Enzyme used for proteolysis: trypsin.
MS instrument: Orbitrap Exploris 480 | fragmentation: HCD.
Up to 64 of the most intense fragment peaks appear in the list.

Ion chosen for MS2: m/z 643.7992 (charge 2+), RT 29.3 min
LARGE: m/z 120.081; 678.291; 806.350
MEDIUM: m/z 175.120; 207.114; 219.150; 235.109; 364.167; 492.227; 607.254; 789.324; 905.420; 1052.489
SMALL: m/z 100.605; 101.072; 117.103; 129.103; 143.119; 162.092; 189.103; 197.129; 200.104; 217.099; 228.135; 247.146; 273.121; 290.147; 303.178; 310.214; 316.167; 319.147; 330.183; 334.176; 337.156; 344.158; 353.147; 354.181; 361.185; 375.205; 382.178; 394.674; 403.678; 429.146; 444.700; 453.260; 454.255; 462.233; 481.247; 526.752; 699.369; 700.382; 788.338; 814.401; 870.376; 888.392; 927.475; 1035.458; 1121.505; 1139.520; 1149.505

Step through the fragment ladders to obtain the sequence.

The precursor m/z of 643.7992 at charge 2+ translates to a neutral mass of 1285.584 Da.

The y ladder begins at 19.018 (water plus a proton) and is read from the C-terminus:
y1 175.120: +156.102 = R
y2 290.147: +115.027 = D
y3 361.185: +71.038 = A
y4 492.227: +131.042 = M
y5 607.254: +115.027 = D
y6 678.291: +71.037 = A
y7 806.350: +128.059 = Q
y8 905.420: +99.070 = V
y9 1052.489: +147.069 = F
y10 1139.520: +87.031 = S
From: last y ion; to: whole peptide (MH+); difference: 147.07 = F

b series read N-terminus first; origin at a proton (1.007):
b2 235.109: +234.102 = maybe A + Y, or F + S, or H + P; order not shown
b3 382.178: +147.069 = F
b4 481.247: +99.069 = V

Peptide matched to the spectrum: FSFVQADMADR, computed mass 1285.576 Da.

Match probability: 99%
Peaks accounted for:
imm(F)	120.081
y7	806.350
y6	678.291
y8	905.420
b3-H2O	364.167
y4	492.227
y5	607.254
y9	1052.489
b2	235.109
y7-NH3	789.324
int FV-CO	219.150
a2	207.114
y1	175.120
y10	1139.520
b3	382.178
y7-H2O	788.338
int FV	247.146
b2-H2O	217.099
y7-H2O(2+)	394.674
y3	361.185
b4	481.247
imm(Q)	101.072
int VQ	228.135
int SFV	334.176
y7(2+)	403.678
int FVQ	375.205
y2	290.147
y10-H2O	1121.505
int SFVQ	462.233
y2-NH3	273.121
int QA	200.104
y9(2+)	526.752
y3-NH3	344.158
y9-NH3	1035.458
int SFV-H2O	316.167
y8-NH3(2+)	444.700
y8-NH3	888.392
a3	354.181